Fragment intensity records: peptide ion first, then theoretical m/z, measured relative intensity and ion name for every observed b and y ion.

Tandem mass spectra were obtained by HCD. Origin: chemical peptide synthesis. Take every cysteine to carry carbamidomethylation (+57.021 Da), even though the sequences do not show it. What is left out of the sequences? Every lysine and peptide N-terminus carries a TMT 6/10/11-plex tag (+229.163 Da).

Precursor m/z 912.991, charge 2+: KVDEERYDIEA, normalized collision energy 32
530.31|3.0 = b(5)++
587.43|10.0 = b(1)
608.36|13.0 = b(6)++
686.50|3.0 = b(2)
689.89|3.0 = b(7)++
747.40|100.0 = b(8)++
766.37|10.0 = y(6)
801.52|35.0 = b(3)
803.95|11.0 = b(9)++
868.47|31.0 = b(10)++
895.42|18.0 = y(7)
930.57|12.0 = b(4)
1024.46|24.0 = y(8)
1059.61|5.0 = b(5)
1139.49|3.0 = y(9)
1238.55|6.0 = y(10)

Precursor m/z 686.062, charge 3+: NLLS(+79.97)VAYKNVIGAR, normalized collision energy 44
175.12|72.0 = y(1)
246.16|5.0 = y(2)
303.18|22.0 = y(3)
344.21|100.0 = b(1)
416.26|16.0 = y(4)
457.30|65.0 = b(2)
493.82|6.0 = y(7)++
515.33|13.0 = y(5)
570.38|29.0 = b(3)
575.35|8.0 = y(8)++
610.87|12.0 = y(9)++
629.37|15.0 = y(6)
660.40|12.0 = y(10)++
1149.69|4.0 = y(8)
1220.73|9.0 = y(9)

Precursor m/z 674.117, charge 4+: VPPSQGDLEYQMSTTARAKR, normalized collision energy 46
175.12|14.0 = y(1)
329.24|100.0 = b(1)
426.29|8.0 = b(2)
516.83|1.0 = y(7)++
560.34|3.0 = y(8)++
603.41|2.0 = y(3)
610.38|7.0 = b(4)
625.86|4.0 = y(9)++
689.89|2.0 = y(10)++
771.42|4.0 = y(11)++
835.95|2.0 = y(12)++
892.49|1.0 = y(13)++
910.48|4.0 = b(7)

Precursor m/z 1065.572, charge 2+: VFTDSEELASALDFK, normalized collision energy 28
329.24|36.0 = b(1)
376.28|21.0 = y(1)
476.31|17.0 = b(2)
523.34|100.0 = y(2)
577.35|10.0 = b(3)
638.37|18.0 = y(3)
692.38|53.0 = b(4)
751.46|11.0 = y(4)
779.41|5.0 = b(5)
822.49|9.0 = y(5)
908.46|8.0 = b(6)
909.52|20.0 = y(6)
980.56|14.0 = y(7)
1037.50|14.0 = b(7)
1093.65|9.0 = y(8)
1150.58|12.0 = b(8)
1221.62|9.0 = b(9)
1222.69|7.0 = y(9)
1308.65|4.0 = b(10)
1351.73|2.0 = y(10)
1379.69|2.0 = b(11)
1438.76|12.0 = y(11)
1492.77|3.0 = b(12)
1553.79|1.0 = y(12)
1607.80|10.0 = b(13)
1654.84|1.0 = y(13)
1801.91|1.0 = y(14)

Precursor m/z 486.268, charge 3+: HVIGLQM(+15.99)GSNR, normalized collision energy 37
175.12|22.0 = y(1)
184.12|3.0 = b(1)++
233.65|3.0 = b(2)++
289.16|4.0 = y(2)
318.71|11.0 = b(4)++
367.23|100.0 = b(1)
375.25|1.0 = b(5)++
376.19|5.0 = y(3)
433.22|38.0 = y(4)
466.30|69.0 = b(2)
579.38|23.0 = b(3)
580.25|16.0 = y(5)
636.40|59.0 = b(4)
641.84|2.0 = b(10)++
708.31|8.0 = y(6)
749.49|14.0 = b(5)
877.55|2.0 = b(6)
878.41|4.0 = y(8)

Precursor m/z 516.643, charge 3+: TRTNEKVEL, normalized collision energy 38
132.10|85.7 = y(1)
244.16|71.4 = b(2)++
261.14|28.6 = y(2)
331.22|28.6 = b(1)
351.71|28.6 = b(4)++
416.23|100.0 = b(5)++
487.32|42.8 = b(2)
594.86|28.6 = b(6)++
609.36|42.8 = y(8)++
644.39|14.3 = b(7)++
702.41|14.3 = b(4)
708.91|28.6 = b(8)++
717.47|57.1 = y(4)
831.45|28.6 = b(5)
846.51|14.3 = y(5)
1061.60|14.3 = y(7)

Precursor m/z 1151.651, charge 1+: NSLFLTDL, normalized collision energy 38
247.13|1.0 = y(2)
344.21|42.0 = b(1)
431.25|100.0 = b(2)
544.33|88.0 = b(3)
691.40|66.0 = b(4)
804.48|15.0 = b(5)
905.53|4.0 = b(6)
1020.56|8.0 = b(7)

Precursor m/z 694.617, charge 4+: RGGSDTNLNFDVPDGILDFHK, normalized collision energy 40
257.17|40.0 = y(2)++
294.18|1.0 = b(4)++
330.71|14.0 = y(3)++
351.69|44.0 = b(5)++
376.28|74.0 = y(1)
386.27|4.0 = b(1)
388.22|9.0 = y(4)++
402.21|6.0 = b(6)++
424.24|1.0 = y(9)+++
444.76|9.0 = y(5)++
459.24|52.0 = b(7)++
501.30|2.0 = y(6)++
513.33|56.0 = y(2)
515.78|19.0 = b(8)++
529.81|10.0 = y(7)++
572.80|40.0 = b(9)++
587.33|4.0 = y(8)++
635.85|18.0 = y(9)++
646.33|8.0 = b(10)++
660.40|38.0 = y(3)
702.37|23.0 = b(5)
703.85|100.0 = b(11)++
730.37|2.0 = y(17)+++
753.38|15.0 = b(12)++
775.43|36.0 = y(4)
801.91|1.0 = b(13)++
803.42|4.0 = b(6)
859.42|5.0 = b(14)++
873.46|3.0 = y(13)++
887.93|7.0 = b(15)++
888.51|25.0 = y(5)
917.46|24.0 = b(7)
944.47|1.0 = b(16)++
1001.60|2.0 = y(6)
1030.55|5.0 = b(8)
1058.62|6.0 = y(7)
1144.59|8.0 = b(9)
1173.65|4.0 = y(8)
1270.70|12.0 = y(9)
1291.66|1.0 = b(10)
1406.69|23.0 = b(11)
1505.75|5.0 = b(12)

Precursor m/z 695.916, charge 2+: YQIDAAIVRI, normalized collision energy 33
132.10|1.0 = y(1)
288.20|6.0 = y(2)
387.27|5.0 = y(3)
393.23|36.0 = b(1)
500.36|3.0 = y(4)
521.29|22.0 = b(2)
571.39|3.0 = y(5)
630.37|42.0 = b(9)++
634.38|9.0 = b(3)
642.43|100.0 = y(6)
749.40|78.0 = b(4)
757.46|12.0 = y(7)
820.44|9.0 = b(5)
870.54|8.0 = y(8)
891.48|26.0 = b(6)
998.60|14.0 = y(9)
1004.56|15.0 = b(7)
1103.63|6.0 = b(8)